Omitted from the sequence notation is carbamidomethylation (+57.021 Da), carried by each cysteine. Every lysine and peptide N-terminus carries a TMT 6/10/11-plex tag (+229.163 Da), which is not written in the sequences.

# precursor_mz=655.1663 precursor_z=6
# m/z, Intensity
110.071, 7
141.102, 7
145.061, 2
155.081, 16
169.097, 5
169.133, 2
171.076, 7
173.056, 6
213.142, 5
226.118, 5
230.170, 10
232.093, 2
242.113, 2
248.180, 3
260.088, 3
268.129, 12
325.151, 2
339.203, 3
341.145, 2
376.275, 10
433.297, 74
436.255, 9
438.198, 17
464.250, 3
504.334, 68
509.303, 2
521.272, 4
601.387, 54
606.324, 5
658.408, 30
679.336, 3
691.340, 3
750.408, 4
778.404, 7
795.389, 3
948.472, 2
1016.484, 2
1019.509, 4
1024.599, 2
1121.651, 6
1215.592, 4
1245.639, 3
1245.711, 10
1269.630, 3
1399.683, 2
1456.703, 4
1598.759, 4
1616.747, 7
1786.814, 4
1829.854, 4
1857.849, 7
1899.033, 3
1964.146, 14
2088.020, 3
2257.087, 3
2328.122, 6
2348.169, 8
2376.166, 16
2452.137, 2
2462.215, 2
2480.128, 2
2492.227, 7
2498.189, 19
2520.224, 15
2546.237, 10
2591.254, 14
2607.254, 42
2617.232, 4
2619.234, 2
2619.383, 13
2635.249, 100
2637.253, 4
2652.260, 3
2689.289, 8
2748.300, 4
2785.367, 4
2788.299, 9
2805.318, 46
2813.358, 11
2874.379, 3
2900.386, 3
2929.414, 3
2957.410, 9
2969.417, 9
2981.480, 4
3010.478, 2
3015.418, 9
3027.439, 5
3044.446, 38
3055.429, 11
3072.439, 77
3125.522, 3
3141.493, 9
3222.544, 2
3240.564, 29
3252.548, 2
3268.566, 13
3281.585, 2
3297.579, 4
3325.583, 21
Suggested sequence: DGSP(ox)GGKGDRGENGSP(ox)GAP(ox)GAP(ox)GHP(ox)GPP(ox)GPVGPAGK
Probability correct: 30%
Marked peaks:
ion	m/z
immonium H	110.071
int(PA-CO)	141.102
int(GS)	145.061
int(GP)	155.081
int(PA)	169.097
int(P(ox)G)	171.076
int(GD)	173.056
int(GPA)	226.118
tag ion	230.170
int(P(ox)GA)	242.113
int(P(ox)GP)	268.129
int(GPP(ox)G)	325.151
y1	376.275
y2	433.297
int(P(ox)GPP(ox)G)	438.198
int(PP(ox)GPV)	464.250
y3	504.334
int(PP(ox)GPVG)	521.272
y4	601.387
y5	658.408
y9	1024.599
y10	1121.651
b9	1245.639
b20	2257.087
b21	2328.122
b23	2498.189
a24	2607.254
b24-H2O	2617.232
b24	2635.249
b25	2748.300
b26-NH3	2788.299
b26	2805.318
b28	3015.418
a29	3044.446
b29-NH3	3055.429
b29	3072.439
a31	3240.564
b31	3268.566
a32	3297.579
b32	3325.583

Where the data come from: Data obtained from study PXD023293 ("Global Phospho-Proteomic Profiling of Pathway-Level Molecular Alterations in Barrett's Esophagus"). Organism(s): Homo sapiens. Sample details: material: esophageal biopsy; multiplexed: Barrett's esophagus, paired adjacent normal and non-Barrett's control biopsies. Proteolysis: trypsin. Note that the instrument was Q Exactive HF-X. Processing: isotope clusters collapsed and converted to charge 1; other peaks left as measured.